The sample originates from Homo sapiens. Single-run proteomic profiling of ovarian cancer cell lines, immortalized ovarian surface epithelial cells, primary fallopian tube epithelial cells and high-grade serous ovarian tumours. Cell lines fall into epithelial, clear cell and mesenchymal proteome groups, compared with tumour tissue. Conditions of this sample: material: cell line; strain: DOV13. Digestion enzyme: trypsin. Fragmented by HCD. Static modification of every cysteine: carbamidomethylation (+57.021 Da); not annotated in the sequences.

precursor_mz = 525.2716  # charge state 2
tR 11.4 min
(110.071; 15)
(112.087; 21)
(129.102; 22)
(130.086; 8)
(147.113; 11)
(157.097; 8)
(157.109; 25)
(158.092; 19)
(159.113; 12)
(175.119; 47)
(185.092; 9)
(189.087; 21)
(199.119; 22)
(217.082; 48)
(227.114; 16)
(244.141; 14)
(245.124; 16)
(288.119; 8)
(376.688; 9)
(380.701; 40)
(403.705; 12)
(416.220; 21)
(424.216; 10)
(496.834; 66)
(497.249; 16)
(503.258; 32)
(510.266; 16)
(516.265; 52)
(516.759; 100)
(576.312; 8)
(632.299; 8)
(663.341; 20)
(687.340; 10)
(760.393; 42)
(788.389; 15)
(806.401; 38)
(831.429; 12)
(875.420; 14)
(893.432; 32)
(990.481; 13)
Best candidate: RSPTGSTTSR [near certain]
Modifications: none
Elemental formula: C40H72N16O17
Monoisotopic mass: 1048.5261 Da
Error: +2.4 ppm
Source protein: CLIP-associating protein 1 (CLASP1, Q7Z460)
Organism: Homo sapiens
Precursor neutral mass: 1048.529 Da
Ions assigned: 175.12 (y1) | 806.40 (y8) | 403.71 (y8²⁺) | 893.43 (y9) | 244.14 (b2) | 687.34 (b7) | 788.39 (b8) | 875.42 (b9) | 157.11 (y1-H2O) | 158.09 (y1-NH3) | 245.12 (y2-NH3) | 227.11 (b2-NH3) | 760.39 (a8) | 516.27 (precursor-H2O²⁺) | 516.76 (precursor-NH3²⁺) | 157.10 (int SP-CO) | 185.09 (int SP) | 189.09 (int ST) | 112.09 (immonium R-NH3)